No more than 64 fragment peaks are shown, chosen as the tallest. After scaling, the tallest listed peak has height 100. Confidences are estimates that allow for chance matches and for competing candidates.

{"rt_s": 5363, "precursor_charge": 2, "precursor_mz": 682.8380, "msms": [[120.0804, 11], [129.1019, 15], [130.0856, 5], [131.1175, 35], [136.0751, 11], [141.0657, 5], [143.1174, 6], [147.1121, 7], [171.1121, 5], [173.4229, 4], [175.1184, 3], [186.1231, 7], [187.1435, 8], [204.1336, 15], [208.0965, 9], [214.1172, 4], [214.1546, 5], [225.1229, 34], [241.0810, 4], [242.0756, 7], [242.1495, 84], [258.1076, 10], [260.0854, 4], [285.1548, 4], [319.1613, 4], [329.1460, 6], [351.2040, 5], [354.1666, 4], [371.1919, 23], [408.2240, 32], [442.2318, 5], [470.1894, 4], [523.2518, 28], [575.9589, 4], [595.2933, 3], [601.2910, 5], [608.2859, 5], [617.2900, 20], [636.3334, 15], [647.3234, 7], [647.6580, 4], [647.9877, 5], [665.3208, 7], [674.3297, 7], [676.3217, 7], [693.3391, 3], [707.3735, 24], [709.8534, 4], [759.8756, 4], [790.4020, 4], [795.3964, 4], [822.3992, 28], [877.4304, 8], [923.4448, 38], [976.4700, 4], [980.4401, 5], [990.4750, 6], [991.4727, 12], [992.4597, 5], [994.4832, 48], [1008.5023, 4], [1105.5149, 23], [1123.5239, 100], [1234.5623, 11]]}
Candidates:
  LQEATDALDGFGK (secure)
Modified residues: none | Elemental formula: C59H93N15O22 | Precursor error: -0.4 ppm | Explained intensity: 73% | Cleavages seen: 11 of 12 | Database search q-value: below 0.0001 | Observed mass: 1363.661 Da | Order not shown by the fragments: L1-Q2
Peak identities: y11 1123.5239 | b2 242.1495 | y10 994.4832 | y9 923.4448 | b2-NH3 225.1229 | y4 408.2240 | y8 822.3992 | y5 523.2518 | y7 707.3735 | b3 371.1919 | y11-H2O 1105.5149 | y12-H2O 2+ 617.2900 | y2 204.1336 | y6 636.3334 | y1-H2O 129.1019 | y12-NH3 1234.5623 | imm. F 120.0804 | int. QE 258.1076 | parent-NH3 2+ 674.3297 | y1 147.1121 | y2-H2O 186.1231 | int. QEA 329.1460 | a2 214.1546 | y3 351.2040 | b4 442.2318 | y1-NH3 130.0856 | b3-NH3 354.1666 | y10-H2O 976.4700

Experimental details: Conditions of this sample: material: cell lysate; treatment: vehicle (DMSO); time: 4 h. Digestion was done with trypsin. Instrument used: Orbitrap Fusion.